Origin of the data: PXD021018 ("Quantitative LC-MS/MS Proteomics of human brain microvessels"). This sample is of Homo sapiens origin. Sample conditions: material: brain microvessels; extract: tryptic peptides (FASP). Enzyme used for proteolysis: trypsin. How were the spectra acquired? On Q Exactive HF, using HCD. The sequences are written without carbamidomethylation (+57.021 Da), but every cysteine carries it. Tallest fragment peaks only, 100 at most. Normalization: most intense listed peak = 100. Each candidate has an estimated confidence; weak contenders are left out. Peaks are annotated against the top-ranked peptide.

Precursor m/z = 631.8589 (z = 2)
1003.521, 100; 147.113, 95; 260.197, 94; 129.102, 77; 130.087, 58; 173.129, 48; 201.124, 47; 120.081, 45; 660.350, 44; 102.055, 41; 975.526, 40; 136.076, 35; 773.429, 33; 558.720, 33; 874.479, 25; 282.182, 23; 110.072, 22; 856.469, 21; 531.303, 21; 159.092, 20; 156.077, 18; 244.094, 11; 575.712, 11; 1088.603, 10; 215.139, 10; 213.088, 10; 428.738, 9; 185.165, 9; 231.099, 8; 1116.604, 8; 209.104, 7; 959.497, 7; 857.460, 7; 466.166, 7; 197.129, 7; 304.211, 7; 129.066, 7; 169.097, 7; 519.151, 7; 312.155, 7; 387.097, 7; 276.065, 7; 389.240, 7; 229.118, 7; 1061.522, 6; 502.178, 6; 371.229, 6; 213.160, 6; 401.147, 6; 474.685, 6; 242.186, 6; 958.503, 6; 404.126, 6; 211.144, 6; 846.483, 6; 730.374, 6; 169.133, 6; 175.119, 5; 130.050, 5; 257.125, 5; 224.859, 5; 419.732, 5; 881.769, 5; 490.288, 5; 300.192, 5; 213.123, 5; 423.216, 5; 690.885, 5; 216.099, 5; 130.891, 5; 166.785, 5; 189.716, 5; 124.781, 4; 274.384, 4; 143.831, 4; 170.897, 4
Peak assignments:
147.113 y1+ +K
260.197 y2+ +L
389.240 y3+ +E
490.288 y4+ +T
531.303 b4+
660.350 b5+ +E
773.429 b6+ +L
874.479 b7+ +T
1003.521 b8+ +E
1116.604 b9+ +L
129.102 y1-H2O+
130.087 y1-NH3+
242.186 y2-H2O+
371.229 y3-H2O+
1088.603 y9-H2O+
856.469 b7-H2O+
857.460 b7-NH3+
428.738 b7-H2O++
846.483 a7+
975.526 a8+
197.129 internal LT-H2O
213.088 internal TE-H2O
215.139 internal LT
231.099 internal TE
102.055 imm E
120.081 imm F
Best match: RNFLELTELK
Conf.: almost certain
Alternative assignments: none in contention
Modifications: none | Formula: C57H95N15O17 | Error: +0.2 ppm | Matched intensity: 61% | Backbone bonds with an ion: 6 of 9 | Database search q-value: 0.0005 | From protein: V-type proton ATPase 116 kDa subunit a 1 (ATP6V0A1, Q93050) | Location: 120-129 | Stretches of unproven order: R1-L4